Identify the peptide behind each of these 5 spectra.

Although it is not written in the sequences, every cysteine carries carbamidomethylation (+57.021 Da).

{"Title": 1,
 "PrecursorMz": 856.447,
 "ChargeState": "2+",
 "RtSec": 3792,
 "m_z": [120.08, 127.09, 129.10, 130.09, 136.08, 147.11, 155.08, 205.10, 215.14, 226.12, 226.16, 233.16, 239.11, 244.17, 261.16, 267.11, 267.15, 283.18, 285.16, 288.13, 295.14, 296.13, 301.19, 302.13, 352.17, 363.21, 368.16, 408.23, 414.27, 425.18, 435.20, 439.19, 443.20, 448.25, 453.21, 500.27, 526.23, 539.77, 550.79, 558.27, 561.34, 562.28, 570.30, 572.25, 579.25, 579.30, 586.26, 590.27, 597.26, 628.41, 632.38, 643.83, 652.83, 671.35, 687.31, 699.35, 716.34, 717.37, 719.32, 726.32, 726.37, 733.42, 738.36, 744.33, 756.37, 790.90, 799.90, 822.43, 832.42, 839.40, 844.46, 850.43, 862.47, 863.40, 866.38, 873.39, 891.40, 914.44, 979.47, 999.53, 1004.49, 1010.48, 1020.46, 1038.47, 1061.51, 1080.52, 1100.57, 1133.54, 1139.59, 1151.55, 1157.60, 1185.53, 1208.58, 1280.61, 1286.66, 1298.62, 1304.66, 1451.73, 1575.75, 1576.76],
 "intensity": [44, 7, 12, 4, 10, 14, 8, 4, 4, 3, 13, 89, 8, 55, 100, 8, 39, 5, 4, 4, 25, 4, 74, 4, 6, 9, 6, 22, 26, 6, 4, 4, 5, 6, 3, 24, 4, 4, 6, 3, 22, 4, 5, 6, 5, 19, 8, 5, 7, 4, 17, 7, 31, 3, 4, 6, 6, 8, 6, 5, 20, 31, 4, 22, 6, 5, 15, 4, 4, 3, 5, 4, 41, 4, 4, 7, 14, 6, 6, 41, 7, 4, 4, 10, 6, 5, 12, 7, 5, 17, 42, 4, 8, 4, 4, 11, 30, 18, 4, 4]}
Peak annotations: {"147.11": "y1+ +K", "244.17": "y2+ +P", "301.19": "y3+ +G", "414.27": "y4+ +L", "561.34": "y5+ +F", "632.38": "y6+ +A", "733.42": "y7+ +T", "862.47": "y8+ +E", "999.53": "y9+ +H", "500.27": "y9++", "1100.57": "y10+ +T", "550.79": "y10++", "1157.60": "y11+ +G", "579.30": "y11++", "1304.66": "y12+ +F", "652.83": "y12++", "1451.73": "y13+ +F", "726.37": "y13++", "799.90": "y14++ +F", "261.16": "b2+ +IF", "408.23": "b3+ +F", "850.43": "b7+", "979.47": "b8+ +E", "1080.52": "b9+ +T", "1151.55": "b10+ +A", "1298.62": "b11+ +F", "129.10": "y1-H2O+", "130.09": "y1-NH3+", "226.16": "y2-H2O+", "283.18": "y3-H2O+", "844.46": "y8-H2O+", "1139.59": "y11-H2O+", "570.30": "y11-H2O++", "1286.66": "y12-H2O+", "643.83": "y12-H2O++", "717.37": "y13-H2O++", "790.90": "y14-H2O++", "832.42": "b7-H2O+", "1133.54": "b10-H2O+", "1280.61": "b11-H2O+", "233.16": "a2+", "822.43": "a7+", "127.09": "internal-GP-CO", "155.08": "internal-GP", "205.10": "internal-FG", "239.11": "internal-TH", "267.11": "internal-HE", "267.15": "internal-FF-CO", "295.14": "internal-FF", "296.13": "internal-GTH", "302.13": "internal-ETA", "352.17": "internal-FFG", "368.16": "internal-THE", "425.18": "internal-GTHE", "439.19": "internal-HETA", "443.20": "internal-FGTH", "453.21": "internal-FFGT", "120.08": "immonium F"}
Candidate: IFFFGTHETAFLGPK - confident, 99%
PTMs: none
Elemental formula: C85H118N18O20

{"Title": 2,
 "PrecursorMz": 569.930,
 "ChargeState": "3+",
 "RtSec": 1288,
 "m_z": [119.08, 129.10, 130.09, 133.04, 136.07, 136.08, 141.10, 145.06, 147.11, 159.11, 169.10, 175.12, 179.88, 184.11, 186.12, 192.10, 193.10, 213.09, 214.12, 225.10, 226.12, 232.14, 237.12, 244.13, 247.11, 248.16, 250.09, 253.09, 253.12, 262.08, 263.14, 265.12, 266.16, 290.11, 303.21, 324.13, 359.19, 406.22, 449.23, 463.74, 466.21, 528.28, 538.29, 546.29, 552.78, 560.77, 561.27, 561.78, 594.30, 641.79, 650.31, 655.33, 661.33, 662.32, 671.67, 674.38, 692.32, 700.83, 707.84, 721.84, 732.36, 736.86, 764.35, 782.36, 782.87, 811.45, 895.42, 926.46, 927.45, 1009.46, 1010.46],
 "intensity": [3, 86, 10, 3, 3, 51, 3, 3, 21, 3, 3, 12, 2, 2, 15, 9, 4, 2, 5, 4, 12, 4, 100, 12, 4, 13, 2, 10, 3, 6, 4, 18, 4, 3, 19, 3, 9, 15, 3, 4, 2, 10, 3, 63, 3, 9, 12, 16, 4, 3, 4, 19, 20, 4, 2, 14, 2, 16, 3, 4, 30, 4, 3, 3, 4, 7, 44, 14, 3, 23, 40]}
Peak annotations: {"147.11": "y1+ +K", "248.16": "y2+ +T", "449.23": "y4+ +SN", "546.29": "y5+ +P", "674.38": "y6+ +K", "811.45": "y7+ +H", "406.22": "y7++", "926.46": "y8+ +D", "463.74": "y8++", "650.31": "y11++ +CNV", "700.83": "y12++ +T", "782.36": "y13++ +Y", "145.06": "b1+ +[+43.0058]-T", "129.10": "y1-H2O+", "130.09": "y1-NH3+", "528.28": "y5-H2O+", "561.78": "y10-NH3++", "641.79": "y11-NH3++", "692.32": "y12-NH3++", "290.11": "b2-H2O+", "466.21": "internal-NVDH", "133.04": "immonium C(cam)", "136.08": "immonium Y"}
Candidate: [+43.0058]-TYTCNVDHKPSNTK - confident, 99%
PTMs: carbamylation on the N-terminus
Elemental formula: C70H110N22O26S

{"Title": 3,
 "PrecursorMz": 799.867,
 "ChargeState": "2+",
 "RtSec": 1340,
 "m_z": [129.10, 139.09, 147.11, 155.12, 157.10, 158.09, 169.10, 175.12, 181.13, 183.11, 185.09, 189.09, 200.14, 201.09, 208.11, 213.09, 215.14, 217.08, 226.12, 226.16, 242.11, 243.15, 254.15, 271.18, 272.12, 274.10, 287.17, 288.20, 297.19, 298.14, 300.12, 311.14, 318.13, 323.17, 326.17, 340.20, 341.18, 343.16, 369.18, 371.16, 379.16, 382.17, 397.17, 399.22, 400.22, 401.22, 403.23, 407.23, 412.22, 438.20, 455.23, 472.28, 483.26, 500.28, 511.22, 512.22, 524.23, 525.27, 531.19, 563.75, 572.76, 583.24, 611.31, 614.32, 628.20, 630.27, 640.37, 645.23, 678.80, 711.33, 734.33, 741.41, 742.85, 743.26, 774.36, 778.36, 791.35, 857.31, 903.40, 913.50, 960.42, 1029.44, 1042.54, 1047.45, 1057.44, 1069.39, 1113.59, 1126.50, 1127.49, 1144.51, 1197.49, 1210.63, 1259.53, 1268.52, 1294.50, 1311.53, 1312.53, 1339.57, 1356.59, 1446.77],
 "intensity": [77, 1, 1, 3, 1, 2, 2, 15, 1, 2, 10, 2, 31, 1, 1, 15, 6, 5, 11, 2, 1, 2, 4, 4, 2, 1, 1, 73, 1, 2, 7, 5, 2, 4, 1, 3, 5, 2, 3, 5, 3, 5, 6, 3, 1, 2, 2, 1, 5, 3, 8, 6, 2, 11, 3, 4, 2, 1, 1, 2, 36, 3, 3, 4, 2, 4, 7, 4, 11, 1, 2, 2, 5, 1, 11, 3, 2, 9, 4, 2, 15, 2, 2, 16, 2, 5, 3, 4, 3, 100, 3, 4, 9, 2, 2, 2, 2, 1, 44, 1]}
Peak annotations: {"175.12": "y1+ +R", "288.20": "y2+ +L", "403.23": "y3+ +D", "500.28": "y4+ +P", "614.32": "y5+ +N", "774.36": "y6+ +C", "903.40": "y7+ +E", "960.42": "y8+ +G", "1047.45": "y9+ +S", "524.23": "y9++", "1144.51": "y10+ +P", "572.76": "y10++", "1259.53": "y11+ +D", "630.27": "y11++", "1356.59": "y12+ +P", "678.80": "y12++", "742.85": "y13++ +K", "243.15": "b2+ +[+43.0058]-AK", "340.20": "b3+ +P", "455.23": "b4+ +D", "1311.53": "b12+", "158.09": "y1-NH3+", "271.18": "y2-NH3+", "483.26": "y4-NH3+", "1029.44": "y9-H2O+", "1126.50": "y10-H2O+", "1127.49": "y10-NH3+", "563.75": "y10-H2O++", "1339.57": "y12-NH3+", "734.33": "y13-NH3++", "226.12": "b2-NH3+", "323.17": "b3-NH3+", "438.20": "b4-NH3+", "1294.50": "b12-NH3+", "791.35": "prec-NH3++", "157.10": "internal-PS-CO", "185.09": "internal-PS", "213.09": "internal-PD", "226.16": "internal-KP", "242.11": "internal-PSG", "274.10": "internal-SGE", "300.12": "internal-DPS", "326.17": "internal-PDL", "341.18": "internal-KPD", "371.16": "internal-PSGE", "397.17": "internal-PDPS", "531.19": "internal-PSGEC", "583.24": "internal-PDPSGE", "645.23": "internal-PSGECN", "1312.53": "b12+ isotope"}
Candidate: [+43.0058]-AKPDPSGECNPDLR - confident, 99%
PTMs: carbamylation on the N-terminus
Elemental formula: C64H103N21O25S

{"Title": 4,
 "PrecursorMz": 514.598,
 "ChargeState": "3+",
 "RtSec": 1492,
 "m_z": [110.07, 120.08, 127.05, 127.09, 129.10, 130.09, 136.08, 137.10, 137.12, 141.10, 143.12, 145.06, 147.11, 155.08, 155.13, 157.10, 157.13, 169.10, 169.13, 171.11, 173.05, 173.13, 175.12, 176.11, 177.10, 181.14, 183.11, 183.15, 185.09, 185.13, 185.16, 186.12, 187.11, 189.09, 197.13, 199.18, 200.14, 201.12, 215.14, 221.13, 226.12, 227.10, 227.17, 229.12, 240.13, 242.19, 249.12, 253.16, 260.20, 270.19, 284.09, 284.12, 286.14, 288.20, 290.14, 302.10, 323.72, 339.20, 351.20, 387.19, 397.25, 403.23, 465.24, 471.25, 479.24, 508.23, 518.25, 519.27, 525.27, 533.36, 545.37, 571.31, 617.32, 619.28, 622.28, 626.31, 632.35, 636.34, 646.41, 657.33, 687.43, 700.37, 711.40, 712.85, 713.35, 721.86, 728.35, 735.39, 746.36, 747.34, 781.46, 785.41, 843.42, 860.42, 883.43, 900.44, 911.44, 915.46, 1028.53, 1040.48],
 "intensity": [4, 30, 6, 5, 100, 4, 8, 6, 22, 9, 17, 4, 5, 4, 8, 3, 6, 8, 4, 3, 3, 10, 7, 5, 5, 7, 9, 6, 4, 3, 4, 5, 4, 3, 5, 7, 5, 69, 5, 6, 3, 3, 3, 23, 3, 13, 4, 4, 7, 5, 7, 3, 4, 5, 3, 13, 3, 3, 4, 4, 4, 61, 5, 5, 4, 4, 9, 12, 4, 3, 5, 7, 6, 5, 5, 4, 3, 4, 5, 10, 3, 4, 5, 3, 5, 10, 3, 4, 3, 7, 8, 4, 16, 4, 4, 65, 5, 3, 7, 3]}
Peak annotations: {"290.14": "y2+ +RD", "403.23": "y3+ +I", "518.25": "y4+ +D", "617.32": "y5+ +V", "746.36": "y6+ +E", "843.42": "y7+ +P", "900.44": "y8+ +G", "1028.53": "y9+ +K", "571.31": "y10++ +L", "657.33": "y12++ +GD", "721.86": "y13++ +E", "229.12": "b2+ +VE", "286.14": "b3+ +G", "728.35": "y6-H2O+", "712.85": "y13-H2O++", "713.35": "y13-NH3++", "201.12": "a2+", "284.09": "internal-EGD-H2O", "284.12": "internal-GPE", "302.10": "internal-EGD"}
Candidate: VEGDLKGPEVDIRD - confident, 99%
PTMs: none
Elemental formula: C65H108N18O25

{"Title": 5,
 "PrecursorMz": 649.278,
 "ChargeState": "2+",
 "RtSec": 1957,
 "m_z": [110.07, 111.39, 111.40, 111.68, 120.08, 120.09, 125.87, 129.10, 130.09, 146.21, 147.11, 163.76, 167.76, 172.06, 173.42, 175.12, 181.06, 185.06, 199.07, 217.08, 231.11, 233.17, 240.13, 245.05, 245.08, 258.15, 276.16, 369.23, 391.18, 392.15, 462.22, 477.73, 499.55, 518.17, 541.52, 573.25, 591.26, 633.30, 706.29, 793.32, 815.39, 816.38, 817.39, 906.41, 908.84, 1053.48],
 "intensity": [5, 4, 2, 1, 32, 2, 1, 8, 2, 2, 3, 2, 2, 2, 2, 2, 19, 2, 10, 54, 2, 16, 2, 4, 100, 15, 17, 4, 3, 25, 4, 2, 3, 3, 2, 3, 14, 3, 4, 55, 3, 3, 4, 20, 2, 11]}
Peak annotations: {"147.11": "y1+ +K", "276.16": "y2+ +E", "391.18": "y3+ +D", "462.22": "y4+ +A", "591.26": "y5+ +E", "706.29": "y6+ +D", "793.32": "y7+ +S", "906.41": "y8+ +I", "1053.48": "y9+ +F", "245.08": "b2+ +DE", "392.15": "b3+ +F", "129.10": "y1-H2O+", "130.09": "y1-NH3+", "258.15": "y2-H2O+", "573.25": "y5-H2O+", "217.08": "a2+", "120.08": "immonium F"}
Candidate: DEFISDEADEK - confident, 99%
PTMs: none
Elemental formula: C54H80N12O25

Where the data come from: The biological source of the sample is Homo sapiens. Frag. method: HCD.